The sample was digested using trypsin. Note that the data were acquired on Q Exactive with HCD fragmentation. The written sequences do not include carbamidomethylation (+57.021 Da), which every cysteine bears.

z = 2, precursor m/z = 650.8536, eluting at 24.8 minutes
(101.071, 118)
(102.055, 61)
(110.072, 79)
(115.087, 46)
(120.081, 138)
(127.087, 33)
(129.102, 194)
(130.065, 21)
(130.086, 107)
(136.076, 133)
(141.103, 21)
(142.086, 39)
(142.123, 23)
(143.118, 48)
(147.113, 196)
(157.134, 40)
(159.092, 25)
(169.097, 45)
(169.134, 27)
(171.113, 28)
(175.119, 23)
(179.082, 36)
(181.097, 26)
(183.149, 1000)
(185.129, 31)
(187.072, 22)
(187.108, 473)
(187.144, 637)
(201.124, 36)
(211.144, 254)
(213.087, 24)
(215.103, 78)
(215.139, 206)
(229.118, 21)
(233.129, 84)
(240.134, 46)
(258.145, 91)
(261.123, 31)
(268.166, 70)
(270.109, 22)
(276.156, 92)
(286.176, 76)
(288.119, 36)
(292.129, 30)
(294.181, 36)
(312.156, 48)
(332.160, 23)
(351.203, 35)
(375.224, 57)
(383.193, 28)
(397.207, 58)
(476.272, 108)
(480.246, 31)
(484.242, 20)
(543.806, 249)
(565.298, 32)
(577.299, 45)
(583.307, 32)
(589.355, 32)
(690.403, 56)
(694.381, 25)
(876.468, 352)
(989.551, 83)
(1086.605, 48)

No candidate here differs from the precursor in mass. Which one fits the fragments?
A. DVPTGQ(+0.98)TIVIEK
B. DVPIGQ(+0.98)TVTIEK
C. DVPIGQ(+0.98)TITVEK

C: DVPIGQ(+0.98)TITVEK.

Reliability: 98%
Labelled peaks: 147.11 y1 +K; 276.16 y2 +E; 375.22 y3 +V; 476.27 y4 +T; 589.36 y5 +I; 690.40 y6 +T; 876.47 y8 +GQ(+0.98); 989.55 y9 +I; 1086.61 y10 +P; 543.81 y10²⁺; 215.10 b2 +DV; 312.16 b3 +P; 129.10 y1-H2O; 130.09 y1-NH3; 258.15 y2-H2O; 187.11 a2; 268.17 int PIG; 270.11 int GQ(+0.98)T-H2O; 288.12 int GQ(+0.98)T; 397.21 int PIGQ(+0.98); 102.06 imm(E)